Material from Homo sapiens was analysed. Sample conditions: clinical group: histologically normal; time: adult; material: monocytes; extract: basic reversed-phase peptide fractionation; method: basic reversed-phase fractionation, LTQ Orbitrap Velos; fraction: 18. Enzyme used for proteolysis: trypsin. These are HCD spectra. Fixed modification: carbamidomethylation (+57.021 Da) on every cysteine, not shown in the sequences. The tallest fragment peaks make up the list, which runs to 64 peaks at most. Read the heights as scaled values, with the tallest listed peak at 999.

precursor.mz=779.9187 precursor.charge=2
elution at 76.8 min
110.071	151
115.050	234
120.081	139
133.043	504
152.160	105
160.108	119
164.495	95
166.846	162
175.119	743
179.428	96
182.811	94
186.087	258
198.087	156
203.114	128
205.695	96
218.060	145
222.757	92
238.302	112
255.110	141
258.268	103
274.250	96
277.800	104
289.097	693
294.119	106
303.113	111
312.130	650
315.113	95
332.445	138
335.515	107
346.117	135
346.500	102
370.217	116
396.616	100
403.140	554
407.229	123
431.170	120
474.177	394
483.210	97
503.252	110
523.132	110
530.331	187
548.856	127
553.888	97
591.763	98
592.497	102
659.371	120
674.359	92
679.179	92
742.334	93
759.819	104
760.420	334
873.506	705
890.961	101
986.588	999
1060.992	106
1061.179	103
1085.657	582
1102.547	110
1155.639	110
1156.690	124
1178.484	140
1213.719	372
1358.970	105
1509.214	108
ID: (carb)-AACGAVLLTELLER
How sure: 99%
Modified residues: carbamylation on the N-terminus
Calculated mass: 1557.8185 Da
Share of listed intensity explained: 55%
Protein match: Solute carrier family 15 member 4 (SLC15A4, Q8N697)
Protein positions: 35-48
Protein's organism: Homo sapiens
Residues whose order the peaks leave open: L11-E13
Fragment matches:
110.071	151 ?
115.050	234 b1+
120.081	139 ?
133.043	504 immonium C(cam)
152.160	105 ?
160.108	119 ?
164.495	95 ?
166.846	162 ?
175.119	743 y1+
179.428	96 ?
182.811	94 ?
186.087	258 b2+
198.087	156 ?
203.114	128 ?
205.695	96 ?
218.060	145 int(CG)
222.757	92 ?
238.302	112 ?
255.110	141 ?
258.268	103 ?
274.250	96 ?
277.800	104 ?
289.097	693 int(ACG)
294.119	106 ?
303.113	111 ?
312.130	650 ?
315.113	95 ?
332.445	138 ?
335.515	107 ?
346.117	135 b3+
346.500	102 ?
370.217	116 ?
396.616	100 ?
403.140	554 b4+
407.229	123 ?
431.170	120 ?
474.177	394 b5+
483.210	97 ?
503.252	110 ?
523.132	110 ?
530.331	187 y4+
548.856	127 ?
553.888	97 ?
591.763	98 ?
592.497	102 ?
659.371	120 y5+
674.359	92 ?
679.179	92 ?
742.334	93 ?
759.819	104 ?
760.420	334 y6+
873.506	705 y7+
890.961	101 ?
986.588	999 y8+
1060.992	106 ?
1061.179	103 ?
1085.657	582 y9+
1102.547	110 ?
1155.639	110 ?
1156.690	124 y10+
1178.484	140 ?
1213.719	372 y11+
1358.970	105 ?
1509.214	108 ?